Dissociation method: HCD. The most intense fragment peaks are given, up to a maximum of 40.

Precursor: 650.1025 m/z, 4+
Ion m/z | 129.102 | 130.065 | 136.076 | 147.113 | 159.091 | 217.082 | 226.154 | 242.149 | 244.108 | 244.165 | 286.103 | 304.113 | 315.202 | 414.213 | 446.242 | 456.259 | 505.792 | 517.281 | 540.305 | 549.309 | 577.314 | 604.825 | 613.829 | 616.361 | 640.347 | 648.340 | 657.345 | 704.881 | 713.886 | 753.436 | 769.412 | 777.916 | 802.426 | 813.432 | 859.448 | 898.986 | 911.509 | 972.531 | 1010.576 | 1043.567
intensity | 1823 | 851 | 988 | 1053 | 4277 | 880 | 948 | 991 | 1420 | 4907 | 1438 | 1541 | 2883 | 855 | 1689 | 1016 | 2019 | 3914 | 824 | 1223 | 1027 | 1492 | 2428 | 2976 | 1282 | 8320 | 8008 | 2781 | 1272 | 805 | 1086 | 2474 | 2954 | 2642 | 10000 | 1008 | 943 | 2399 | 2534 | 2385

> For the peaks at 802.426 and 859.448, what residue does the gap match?
The separation is 57.022, consistent with glycine (G) at residue mass 57.021.

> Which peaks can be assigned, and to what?
- y1+, 147.11
- y2+, 244.17
- y3+, 315.20
- y4+, 446.24
- y5+, 517.28
- y7+, 802.43
- y8+, 859.45
- y9+, 972.53
- y10+, 1043.57
- b6+, 753.44
- b8+, 911.51
- b8++, 456.26
- b9+, 1010.58
- b9++, 505.79
- b10++, 549.31
- b11++, 613.83
- b12++, 657.35
- b13++, 713.89
- b14++, 777.92
- b15++, 813.43
- y1-H2O+, 129.10
- y2-H2O+, 226.15
- b10-H2O++, 540.31
- b11-H2O++, 604.83
- b12-H2O++, 648.34
- b13-H2O++, 704.88
- SE internal, 217.08
- IQ internal, 242.15
- GW internal, 244.11
- SES-H2O internal, 286.10
- SES internal, 304.11
- GWVA internal, 414.21
- imm(W), 159.09

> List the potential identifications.
KLFNHLSAVSESIQALGWVAMAPK
Certainty: almost certain

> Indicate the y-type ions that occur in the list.
y1, y2, y3, y4, y5, y7, y8, y9 and y10.

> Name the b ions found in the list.
b6, b8, b9, b10, b11, b12, b13, b14 and b15.

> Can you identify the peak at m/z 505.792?
m/z 505.792 corresponds to b9++, i.e. the first 9 residues (KLFNHLSAV), charge 2+.

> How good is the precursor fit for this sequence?
Referenced to the computed m/z of 650.1032, the error is -1.0 ppm.